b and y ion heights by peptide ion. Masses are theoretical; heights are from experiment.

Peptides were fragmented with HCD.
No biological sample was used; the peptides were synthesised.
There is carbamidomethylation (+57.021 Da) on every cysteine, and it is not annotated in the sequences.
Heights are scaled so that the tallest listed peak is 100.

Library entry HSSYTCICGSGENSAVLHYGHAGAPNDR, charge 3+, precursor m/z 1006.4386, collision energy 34
175.119	100	y1
225.098	58	b2
475.194	27	b4
501.242	45	y4
629.300	42	y6
700.337	28	y7
837.396	30	y8
849.356	33	b7
894.418	80	y9
1057.481	89	y10
1141.522	25	y22++
1194.540	93	y11
1307.624	49	y12

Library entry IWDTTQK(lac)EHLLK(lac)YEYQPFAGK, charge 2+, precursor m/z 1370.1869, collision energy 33
147.113	5	y1
204.134	17	y2
275.171	34	y3
300.171	13	b2
415.198	8	b3
422.240	12	y4
516.245	3	b4
519.293	100	y5
647.351	4	y6
745.352	3	b6
810.414	11	y7
819.430	6	b12++
939.457	5	y8
945.468	3	b7
1062.044	2	y16++
1074.510	3	b8
1102.520	12	y9
1211.569	20	b9
1302.636	7	y10
1324.653	20	b10
1415.721	7	y11
1437.737	17	b11
1528.805	3	y12
1637.853	9	b12
1665.864	4	y13
1800.917	4	b13
1929.959	3	b14
1995.022	3	y15

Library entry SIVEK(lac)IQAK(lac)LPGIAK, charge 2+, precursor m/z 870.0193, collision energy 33
147.113	12	y1
201.123	38	b2
218.150	19	y2
300.192	15	b3
331.234	6	y3
388.255	2	y4
429.234	33	b4
485.308	100	y5
598.392	26	y6
629.350	12	b5
742.435	5	b6
798.508	16	y7
826.503	3	y14++
869.545	25	y8
941.530	4	b8
997.604	36	y9
1110.688	29	y10
1310.804	9	y11
1439.847	8	y12
1538.915	5	y13

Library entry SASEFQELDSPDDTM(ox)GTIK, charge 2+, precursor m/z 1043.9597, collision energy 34
147.113	46	y1
159.076	55	b2
375.151	42	b4
418.266	44	y4
522.219	33	b5
993.456	76	y9
1080.488	100	y10
1195.515	67	y11
1308.599	43	y12
1437.641	39	y13

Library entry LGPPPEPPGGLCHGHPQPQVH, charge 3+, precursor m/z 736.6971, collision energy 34
156.077	53	y1
171.113	5	b2
255.145	18	y2
268.166	10	b3
353.188	2	y6++
365.218	11	b4
383.204	2	y3
421.717	2	y7++
480.257	64	y4
518.757	3	y9++
591.314	3	b6
598.773	3	y10++
683.825	4	y12++
683.832	4	b14++
705.368	37	y6
712.336	4	y13++
760.862	15	y14++
800.888	7	b16++
809.389	100	y15++
842.427	5	y7
842.441	5	b9
864.917	6	b17++
873.910	2	y16++
899.448	9	y8
922.436	22	y17++
970.963	48	y18++
1019.489	2	y19++
1036.507	3	y9
1196.538	2	y10
1366.643	5	y12
1423.665	3	y13
1520.718	8	y14
1617.770	5	y15

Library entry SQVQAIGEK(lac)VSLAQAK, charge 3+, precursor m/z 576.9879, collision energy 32
147.113	18	y1
216.098	47	b2
218.150	16	y2
315.166	15	b3
346.208	17	y3
417.246	38	y4
458.777	6	y8++
507.267	10	b9++
514.262	27	b5
523.298	6	y9++
530.330	21	y5
556.801	1	b10++
617.362	100	y6
627.346	16	b6
684.367	3	b7
692.378	1	b13++
716.430	50	y7
757.433	2	y14++
916.546	11	y8
1013.526	5	b9
1045.589	1	y9
1102.610	8	y10
1112.595	7	b10
1215.694	1	y11

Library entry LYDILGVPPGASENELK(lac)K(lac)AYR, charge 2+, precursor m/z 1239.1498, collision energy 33
175.119	7	y1
277.155	6	b2
338.182	3	y2
392.182	32	b3
409.219	4	y3
505.266	6	b4
609.336	4	y4
618.350	2	b5
675.371	4	b6
774.440	3	b7
803.907	13	y13++
809.452	5	y5
852.434	73	y14++
922.536	5	y6
1051.578	2	y7
1165.621	5	y8
1294.664	4	y9
1381.696	6	y10
1452.733	3	y11
1509.754	13	y12
1606.807	10	y13
1703.860	100	y14
1859.950	6	y16

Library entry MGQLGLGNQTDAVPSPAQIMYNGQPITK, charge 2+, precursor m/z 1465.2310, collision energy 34
147.113	10	y1
248.160	43	y2
317.128	30	b3
458.297	100	y4
600.317	17	b6
643.377	28	y6
757.420	34	y7
771.382	17	b8
899.440	12	b9
920.484	25	y8
1051.524	20	y9
1164.608	17	y10
1460.757	26	y13
1644.841	60	y15

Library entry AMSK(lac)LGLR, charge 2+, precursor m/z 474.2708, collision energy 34
175.119	12	y1
203.085	9	b2
288.203	3	y2
290.117	1	b3
329.716	2	y5++
345.224	24	y3
373.232	2	y6++
438.752	2	y7++
458.309	36	y4
658.425	17	y5
745.457	100	y6
876.497	6	y7